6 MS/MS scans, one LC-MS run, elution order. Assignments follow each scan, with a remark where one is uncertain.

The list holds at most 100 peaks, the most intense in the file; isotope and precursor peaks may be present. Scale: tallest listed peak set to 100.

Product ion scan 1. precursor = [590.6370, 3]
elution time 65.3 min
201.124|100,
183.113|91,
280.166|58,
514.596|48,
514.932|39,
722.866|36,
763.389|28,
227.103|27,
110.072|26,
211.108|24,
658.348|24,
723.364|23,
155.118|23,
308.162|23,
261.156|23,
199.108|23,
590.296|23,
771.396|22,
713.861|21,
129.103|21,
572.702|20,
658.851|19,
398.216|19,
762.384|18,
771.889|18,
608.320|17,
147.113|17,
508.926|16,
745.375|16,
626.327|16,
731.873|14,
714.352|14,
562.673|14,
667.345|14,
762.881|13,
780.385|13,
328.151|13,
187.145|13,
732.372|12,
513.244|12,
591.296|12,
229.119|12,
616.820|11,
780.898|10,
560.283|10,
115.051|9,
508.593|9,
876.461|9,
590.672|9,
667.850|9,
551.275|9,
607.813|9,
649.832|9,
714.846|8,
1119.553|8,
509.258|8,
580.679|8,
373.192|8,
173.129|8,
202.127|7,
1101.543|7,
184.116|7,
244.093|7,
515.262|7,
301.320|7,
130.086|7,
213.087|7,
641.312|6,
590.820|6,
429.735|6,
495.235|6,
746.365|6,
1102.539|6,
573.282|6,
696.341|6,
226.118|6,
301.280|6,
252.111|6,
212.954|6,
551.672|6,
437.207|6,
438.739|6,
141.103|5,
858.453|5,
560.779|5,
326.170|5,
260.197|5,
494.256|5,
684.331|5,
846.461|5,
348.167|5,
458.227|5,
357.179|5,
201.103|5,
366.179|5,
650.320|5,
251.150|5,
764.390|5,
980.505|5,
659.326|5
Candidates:
1. DLPE[Dehydrated]TLNELHLDHNK (very weak)
2. DLPETLNE[Dehydrated]LHLDHNK (very weak)
3. D[Dehydrated]LPETLNELHLDHNK (very weak)
4. DLPET[Dehydrated]LNELHLDHNK (very weak)
The peaks do not settle the modification site.
Peak labels (first sequence):
imm. H: 110.072
y1-18: 129.103
y1-17: 130.086
y1: 147.113
a2: 201.124
a2 iso1: 202.127
b2-18: 211.108
int(E[Dehydrated]T): 213.087
b2: 229.119
int(NE): 244.093
int(LH): 251.150
int(HN): 252.111
y2: 261.156
b3-18: 308.162
b3: 326.170
int(LNE): 357.179
int(HLD): 366.179
y6-18^2: 373.192
y3: 398.216
y7-18^2: 429.735
b4: 437.207
y7^2: 438.739
int(TLNE): 458.227
y8-18^2: 494.256
y4-18: 495.235
y4: 513.244
y13^3: 514.596
y13^3 iso1: 514.932
y13^3 iso2: 515.262
y9-18^2: 551.275
y9^2: 560.283
y9^2 iso1: 560.779
y10-18^2: 607.813
y5-18: 608.320
y10^2: 616.820
y5: 626.327
y11-18^2: 658.348
y11-18^2 iso1: 658.851
y11^2: 667.345
y11^2 iso1: 667.850
y12-18^2: 713.861
y12-17^2: 714.352
y12^2: 722.866
y12^2 iso1: 723.364
y6-18: 745.375
y6-17: 746.365
y13-18^2: 762.384
y13-18^2 iso1: 762.881
y6: 763.389
y6 iso1: 764.390
y13^2: 771.396
y7-18: 858.453
y7: 876.461
y9-18: 1101.543
y9-18 iso1: 1102.539
y9: 1119.553

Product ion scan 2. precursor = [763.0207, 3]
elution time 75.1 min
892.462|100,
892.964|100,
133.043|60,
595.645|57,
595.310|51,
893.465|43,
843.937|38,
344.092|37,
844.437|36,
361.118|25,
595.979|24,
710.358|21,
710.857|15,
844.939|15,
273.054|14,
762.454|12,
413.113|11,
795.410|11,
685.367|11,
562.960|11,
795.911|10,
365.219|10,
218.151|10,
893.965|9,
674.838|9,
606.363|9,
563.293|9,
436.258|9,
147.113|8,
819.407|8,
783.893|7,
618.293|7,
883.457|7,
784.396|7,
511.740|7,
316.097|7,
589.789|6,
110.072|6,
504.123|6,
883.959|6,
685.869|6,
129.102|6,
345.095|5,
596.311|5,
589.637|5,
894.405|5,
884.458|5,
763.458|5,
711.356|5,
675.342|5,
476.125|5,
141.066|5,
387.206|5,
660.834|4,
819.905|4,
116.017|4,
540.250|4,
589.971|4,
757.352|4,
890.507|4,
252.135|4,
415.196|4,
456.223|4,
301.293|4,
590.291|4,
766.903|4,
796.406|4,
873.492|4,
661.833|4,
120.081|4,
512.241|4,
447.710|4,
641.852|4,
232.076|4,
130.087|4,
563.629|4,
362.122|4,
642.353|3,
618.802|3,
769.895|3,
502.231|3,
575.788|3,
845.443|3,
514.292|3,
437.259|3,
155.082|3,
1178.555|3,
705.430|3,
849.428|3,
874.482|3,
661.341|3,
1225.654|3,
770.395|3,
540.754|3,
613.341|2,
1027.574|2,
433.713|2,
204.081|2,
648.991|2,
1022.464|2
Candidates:
1. C[Pyro-carbamidomethyl]EAC[Carbamidomethyl]PPGYSGPTHQGVGLAFAK (moderate)
Peak labels:
imm. H: 110.072
a1: 116.017
imm. F: 120.081
y1-18: 129.102
y1-17: 130.087
imm. C(cam): 133.043
y1: 147.113
int(PG): 155.082
int(AC[Carbamidomethyl]-28): 204.081
y2: 218.151
int(AC[Carbamidomethyl]): 232.076
int(PPG): 252.135
b2: 273.054
a3: 316.097
b3: 344.092
b3 iso1: 345.095
int(EAC[Carbamidomethyl]): 361.118
int(EAC[Carbamidomethyl]) iso1: 362.122
y3: 365.219
int(PPGY): 415.196
y4: 436.258
y4 iso1: 437.259
a4: 476.125
int(PPGYS): 502.231
b4: 504.123
y10^2: 514.292
y6: 606.363
y12^2: 613.341
y13^2: 641.852
y13^2 iso1: 642.353
y14^2: 685.367
y14^2 iso1: 685.869
y7: 705.430
y15^2: 766.903
y16^2: 795.410
y16^2 iso1: 795.911
y16^2 iso2: 796.406
y17^2: 843.937
y17^2 iso1: 844.437
y17^2 iso2: 844.939
y17^2 iso3: 845.443
y9-17: 873.492
y18-18^2: 883.457
y18-18^2 iso1: 883.959
y18-18^2 iso2: 884.458
y9: 890.507
y18^2: 892.462
y18^2 iso1: 892.964
y18^2 iso2: 893.465
y18^2 iso3: 893.965
y10: 1027.574

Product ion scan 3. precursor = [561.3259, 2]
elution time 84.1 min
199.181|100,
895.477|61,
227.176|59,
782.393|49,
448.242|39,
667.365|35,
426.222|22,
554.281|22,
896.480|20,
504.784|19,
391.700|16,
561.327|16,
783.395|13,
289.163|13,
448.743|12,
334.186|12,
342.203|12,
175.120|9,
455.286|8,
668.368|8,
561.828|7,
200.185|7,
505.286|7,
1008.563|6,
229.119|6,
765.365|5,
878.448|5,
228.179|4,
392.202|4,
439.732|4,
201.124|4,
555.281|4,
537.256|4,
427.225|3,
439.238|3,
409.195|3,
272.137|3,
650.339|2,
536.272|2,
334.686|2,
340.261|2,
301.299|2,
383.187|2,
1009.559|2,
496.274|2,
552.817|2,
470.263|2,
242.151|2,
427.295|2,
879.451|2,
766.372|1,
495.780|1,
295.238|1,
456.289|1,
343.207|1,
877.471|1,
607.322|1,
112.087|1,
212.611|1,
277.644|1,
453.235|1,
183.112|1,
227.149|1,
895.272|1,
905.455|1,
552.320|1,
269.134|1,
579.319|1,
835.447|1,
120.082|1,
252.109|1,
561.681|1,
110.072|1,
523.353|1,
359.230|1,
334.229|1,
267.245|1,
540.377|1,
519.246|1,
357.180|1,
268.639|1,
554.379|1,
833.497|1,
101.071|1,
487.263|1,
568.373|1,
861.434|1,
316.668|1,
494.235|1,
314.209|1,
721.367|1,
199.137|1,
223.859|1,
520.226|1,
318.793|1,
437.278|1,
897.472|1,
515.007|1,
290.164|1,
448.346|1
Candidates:
1. LLLDLQHNR (very strong)
Peak labels:
imm. Q: 101.071
imm. H: 110.072
imm. R-17: 112.087
y1: 175.120
a2: 199.181
a2 iso1: 200.185
int(LD-28): 201.124
b2: 227.176
b2 iso1: 228.179
int(LD): 229.119
int(LQ): 242.151
int(HN): 252.109
y4-17^2: 269.134
y2-17: 272.137
y4^2: 277.644
y2: 289.163
y2 iso1: 290.164
y5^2: 334.186
y5^2 iso1: 334.686
b3: 340.261
int(LLD): 342.203
int(LLD) iso1: 343.207
int(DLQ): 357.180
y6-17^2: 383.187
y6^2: 391.700
y6^2 iso1: 392.202
y3-17: 409.195
y3: 426.222
y3 iso1: 427.225
a4: 427.295
b4-18: 437.278
y7-18^2: 439.238
y7-17^2: 439.732
y7^2: 448.242
y7^2 iso1: 448.743
b4: 455.286
b4 iso1: 456.289
int(LDLQ): 470.263
int(DLQH): 494.235
y8-18^2: 495.780
y8-17^2: 496.274
y8^2: 504.784
y8^2 iso1: 505.286
y4-18: 536.272
y4-17: 537.256
a5: 540.377
parent-18^2: 552.320
parent-17^2: 552.817
y4: 554.281
y4 iso1: 555.281
parent^2: 561.327
parent^2 iso1: 561.828
b5: 568.373
y5-17: 650.339
y5: 667.365
y5 iso1: 668.368
y6-17: 765.365
y6-17 iso1: 766.372
y6: 782.393
y6 iso1: 783.395
b7: 833.497
y7-18: 877.471
y7-17: 878.448
y7-17 iso1: 879.451
y7: 895.477
y7 iso1: 896.480
y8: 1008.563
y8 iso1: 1009.559

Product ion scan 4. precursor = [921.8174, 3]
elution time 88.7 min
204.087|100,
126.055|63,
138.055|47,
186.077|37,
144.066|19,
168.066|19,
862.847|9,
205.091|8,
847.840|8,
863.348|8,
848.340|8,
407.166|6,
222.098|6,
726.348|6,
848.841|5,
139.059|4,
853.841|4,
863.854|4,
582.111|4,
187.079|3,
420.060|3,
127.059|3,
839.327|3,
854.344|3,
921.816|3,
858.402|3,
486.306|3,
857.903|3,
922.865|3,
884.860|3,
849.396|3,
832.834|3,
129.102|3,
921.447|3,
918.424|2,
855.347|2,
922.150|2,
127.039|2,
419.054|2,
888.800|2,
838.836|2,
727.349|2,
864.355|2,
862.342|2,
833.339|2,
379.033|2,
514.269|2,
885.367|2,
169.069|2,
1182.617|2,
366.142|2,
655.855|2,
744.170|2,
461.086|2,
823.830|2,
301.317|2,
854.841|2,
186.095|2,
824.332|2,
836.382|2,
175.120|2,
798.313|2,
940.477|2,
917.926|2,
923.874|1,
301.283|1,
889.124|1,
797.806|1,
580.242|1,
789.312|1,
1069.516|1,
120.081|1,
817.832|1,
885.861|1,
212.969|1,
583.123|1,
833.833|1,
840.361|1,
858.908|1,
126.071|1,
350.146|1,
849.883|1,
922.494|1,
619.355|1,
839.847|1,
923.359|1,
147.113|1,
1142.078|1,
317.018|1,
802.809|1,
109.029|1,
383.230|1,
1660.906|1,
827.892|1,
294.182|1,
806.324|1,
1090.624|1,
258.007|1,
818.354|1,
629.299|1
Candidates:
1. VPTAIHQLYLDSN[Deamidated]KIETIPN[Deamidated]GYFK (weak)
2. VPTAIHQ[Deamidated]LYLDSNKIETIPN[Deamidated]GYFK (very weak)
3. VPTAIHQLYLDSNKIETIPN[Deamidated]GYFK selected as M+1 (very weak)
Peak labels (first sequence):
imm. F: 120.081
y1-18: 129.102
y1: 147.113
y2: 294.182
y4: 514.269
b6: 619.355
y5: 629.299
y11^2: 655.855
y6: 726.348
y6 iso1: 727.349
parent^3: 921.816
parent^3 iso1: 922.150
y8: 940.477
y9: 1069.516
y10: 1182.617

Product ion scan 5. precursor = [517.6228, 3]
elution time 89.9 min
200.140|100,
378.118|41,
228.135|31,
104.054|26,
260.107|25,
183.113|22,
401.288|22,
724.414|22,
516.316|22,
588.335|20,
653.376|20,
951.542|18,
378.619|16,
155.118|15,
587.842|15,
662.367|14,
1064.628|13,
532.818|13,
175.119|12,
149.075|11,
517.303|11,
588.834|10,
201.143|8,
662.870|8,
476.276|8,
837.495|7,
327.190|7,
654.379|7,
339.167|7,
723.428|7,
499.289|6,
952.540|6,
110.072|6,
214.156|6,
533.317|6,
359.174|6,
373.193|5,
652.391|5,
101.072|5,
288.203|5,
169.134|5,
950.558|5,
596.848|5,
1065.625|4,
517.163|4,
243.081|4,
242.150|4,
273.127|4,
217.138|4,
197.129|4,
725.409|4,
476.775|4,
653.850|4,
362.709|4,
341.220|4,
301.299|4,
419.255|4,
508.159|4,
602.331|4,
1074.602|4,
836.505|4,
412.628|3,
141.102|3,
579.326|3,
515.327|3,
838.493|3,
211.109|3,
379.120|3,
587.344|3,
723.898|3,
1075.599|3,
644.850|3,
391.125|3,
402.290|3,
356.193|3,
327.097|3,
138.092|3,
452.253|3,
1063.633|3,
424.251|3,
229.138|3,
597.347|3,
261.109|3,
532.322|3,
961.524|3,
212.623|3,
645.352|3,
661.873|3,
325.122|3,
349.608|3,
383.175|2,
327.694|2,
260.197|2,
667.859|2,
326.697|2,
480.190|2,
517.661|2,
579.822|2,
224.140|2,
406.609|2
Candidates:
1. NLMQLNLAHN[Deamidated]ILR (strong)
Peak labels:
imm. Q: 101.072
imm. M: 104.054
imm. H: 110.072
y1: 175.119
a2: 200.140
a2 iso1: 201.143
b2-17: 211.109
int(QL-28): 214.156
b2: 228.135
b2 iso1: 229.138
int(QL): 242.150
int(MQ): 260.107
int(MQ) iso1: 261.109
y2: 288.203
y5^2: 327.190
y5^2 iso1: 327.694
int(LNL): 341.220
int(QLN): 356.193
b3: 359.174
y6^2: 362.709
int(LMQ): 373.193
y3: 401.288
y3 iso1: 402.290
y7^2: 419.255
y8^2: 476.276
y8^2 iso1: 476.775
y4-17: 499.289
y9^2: 532.818
y9^2 iso1: 533.317
y10-17^2: 588.335
y10-17^2 iso1: 588.834
y10^2: 596.848
y10^2 iso1: 597.347
y5: 653.376
y11-17^2: 653.850
y5 iso1: 654.379
y11^2: 662.367
y11^2 iso1: 662.870
y6: 724.414
y7: 837.495
y7 iso1: 838.493
y8: 951.542
y8 iso1: 952.540
y9: 1064.628
y9 iso1: 1065.625

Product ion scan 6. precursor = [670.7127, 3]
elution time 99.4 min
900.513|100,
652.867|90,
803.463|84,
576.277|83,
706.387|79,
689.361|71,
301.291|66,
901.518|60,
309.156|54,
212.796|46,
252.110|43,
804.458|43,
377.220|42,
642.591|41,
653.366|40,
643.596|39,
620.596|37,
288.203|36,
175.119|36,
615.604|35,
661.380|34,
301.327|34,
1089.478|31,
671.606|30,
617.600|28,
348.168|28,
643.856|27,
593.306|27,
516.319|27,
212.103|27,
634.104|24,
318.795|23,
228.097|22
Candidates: no peptide assigned

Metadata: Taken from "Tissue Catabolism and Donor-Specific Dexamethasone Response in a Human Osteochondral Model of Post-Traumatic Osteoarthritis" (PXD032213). Species sampled: Homo sapiens. Recorded for this sample: material: articular cartilage; clinical group: normal (Collins grade 0-1); treatment: no treatment; time: 21 days culture; medium: low-glucose phenol red-free DMEM. Enzymatic digestion was performed using trypsin. Instrument: Q Exactive HF-X; fragmentation: HCD.